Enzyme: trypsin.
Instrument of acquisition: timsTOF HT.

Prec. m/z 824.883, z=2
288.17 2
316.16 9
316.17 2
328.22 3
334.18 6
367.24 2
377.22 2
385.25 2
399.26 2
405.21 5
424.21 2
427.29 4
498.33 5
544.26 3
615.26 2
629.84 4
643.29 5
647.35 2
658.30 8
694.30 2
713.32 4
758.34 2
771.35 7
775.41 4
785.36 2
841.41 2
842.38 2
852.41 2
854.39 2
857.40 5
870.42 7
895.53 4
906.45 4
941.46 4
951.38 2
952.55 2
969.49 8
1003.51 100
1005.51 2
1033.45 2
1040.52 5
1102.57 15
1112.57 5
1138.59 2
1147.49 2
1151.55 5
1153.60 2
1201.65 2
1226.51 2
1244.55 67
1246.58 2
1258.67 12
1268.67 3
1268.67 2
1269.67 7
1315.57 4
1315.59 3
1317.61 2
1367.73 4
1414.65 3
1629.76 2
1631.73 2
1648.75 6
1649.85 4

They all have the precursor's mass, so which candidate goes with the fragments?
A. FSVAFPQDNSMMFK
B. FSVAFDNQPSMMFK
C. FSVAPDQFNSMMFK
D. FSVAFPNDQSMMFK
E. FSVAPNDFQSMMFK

Result: E, FSVAPNDFQSMMFK. The b and y ions that match come to 7 for A, 7 for B, 8 for C, 8 for D and 10 for E.

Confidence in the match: 99%
Annotation:
ion	m/z
y10	1244.55
b3-18	316.16
y11(2+)	658.30
y6	771.35
precursor	1648.75
b3	334.18
b4	405.21
y5	643.29
b7-18	713.32
y11	1315.59
y12	1414.65
y8	1033.45
a4	377.22
y9	1147.49
Apparently also in the isolation window: TLIVAPQTAGC[Carbamidomethyl]VGVVPMQC[Carbamidomethyl]LQVK [z=3] - b3 328.22, b4 427.29, b5 498.33, y5 647.35, y6 775.41, b9 895.53, y7 906.45, y8 1003.51, y9 1102.57, b11 1112.57, y10 1201.65, y11 1258.67, b13 1268.67, b14 1367.73